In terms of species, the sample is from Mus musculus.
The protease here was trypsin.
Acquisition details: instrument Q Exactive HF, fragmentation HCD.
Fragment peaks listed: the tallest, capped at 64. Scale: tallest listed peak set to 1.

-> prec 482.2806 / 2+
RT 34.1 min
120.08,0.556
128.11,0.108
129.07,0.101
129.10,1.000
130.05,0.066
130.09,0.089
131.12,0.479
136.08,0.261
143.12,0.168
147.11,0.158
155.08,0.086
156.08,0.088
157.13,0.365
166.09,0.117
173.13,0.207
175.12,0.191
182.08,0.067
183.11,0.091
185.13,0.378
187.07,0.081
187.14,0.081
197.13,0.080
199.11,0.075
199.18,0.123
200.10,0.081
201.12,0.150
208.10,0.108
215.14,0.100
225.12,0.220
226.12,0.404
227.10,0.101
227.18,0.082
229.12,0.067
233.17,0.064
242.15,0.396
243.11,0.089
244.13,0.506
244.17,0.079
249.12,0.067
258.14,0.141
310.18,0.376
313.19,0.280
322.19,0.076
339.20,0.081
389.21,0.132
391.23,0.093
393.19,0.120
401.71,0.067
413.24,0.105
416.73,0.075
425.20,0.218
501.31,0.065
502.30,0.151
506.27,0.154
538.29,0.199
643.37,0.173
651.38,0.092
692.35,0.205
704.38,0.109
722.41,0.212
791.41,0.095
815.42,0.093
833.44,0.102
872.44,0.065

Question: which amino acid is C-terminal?
Tyrosine (Y).

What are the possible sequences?
1. IQALLDKY, probability 99%

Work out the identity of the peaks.
242.15 b(2), 310.18 y(2), 313.19 b(3), 136.08 Imm-Y, 225.12 b(2)-17, 425.20 y(3), 722.41 y(6), 538.29 y(4), 413.24 int(ALLD), 833.44 y(7)-17, 416.73 y(7)-18^2, 182.08 y(1)